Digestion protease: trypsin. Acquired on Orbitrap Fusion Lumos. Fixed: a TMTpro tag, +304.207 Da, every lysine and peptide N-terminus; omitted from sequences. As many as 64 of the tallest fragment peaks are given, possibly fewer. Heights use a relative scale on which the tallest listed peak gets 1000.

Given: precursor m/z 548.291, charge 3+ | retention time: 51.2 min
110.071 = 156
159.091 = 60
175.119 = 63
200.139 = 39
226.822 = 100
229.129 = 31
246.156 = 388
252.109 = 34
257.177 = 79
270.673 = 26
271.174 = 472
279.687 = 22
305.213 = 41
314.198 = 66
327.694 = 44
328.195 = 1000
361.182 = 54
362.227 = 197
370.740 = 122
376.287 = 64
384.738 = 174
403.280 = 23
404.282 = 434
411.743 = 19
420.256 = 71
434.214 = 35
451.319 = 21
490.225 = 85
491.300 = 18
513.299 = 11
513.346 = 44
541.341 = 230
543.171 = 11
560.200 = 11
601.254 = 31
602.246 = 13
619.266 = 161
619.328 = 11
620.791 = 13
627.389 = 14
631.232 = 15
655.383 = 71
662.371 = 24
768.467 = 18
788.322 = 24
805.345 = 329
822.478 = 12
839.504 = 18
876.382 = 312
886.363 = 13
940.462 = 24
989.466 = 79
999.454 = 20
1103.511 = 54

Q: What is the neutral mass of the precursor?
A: That works out to 1641.851 Da: (m/z − 1.00728) × 3.

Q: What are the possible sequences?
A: VHNLAWEENAR, 99%

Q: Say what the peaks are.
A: [(110.071, "H immonium"), (159.091, "W immonium"), (175.119, "y1"), (229.129, "y2-NH3"), (246.156, "y2"), (252.109, "int(HN)"), (271.174, "b2++"), (305.213, "intact tag"), (328.195, "b3++"), (376.287, "a1"), (384.738, "b4++"), (404.282, "b1"), (411.743, "b5-NH3++"), (420.256, "b5++"), (513.299, "b6++"), (513.346, "a2"), (541.341, "b2"), (601.254, "y5-NH3"), (627.389, "a3"), (655.383, "b3"), (768.467, "b4"), (822.478, "b5-NH3"), (839.504, "b5")]

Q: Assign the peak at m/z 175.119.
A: m/z 175.119: y1, the last residue (R), charge 1+.

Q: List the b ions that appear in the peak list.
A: b1, b2, b3, b4, b5 and b6.

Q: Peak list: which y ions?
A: y1 and y2.

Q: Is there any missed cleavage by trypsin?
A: No.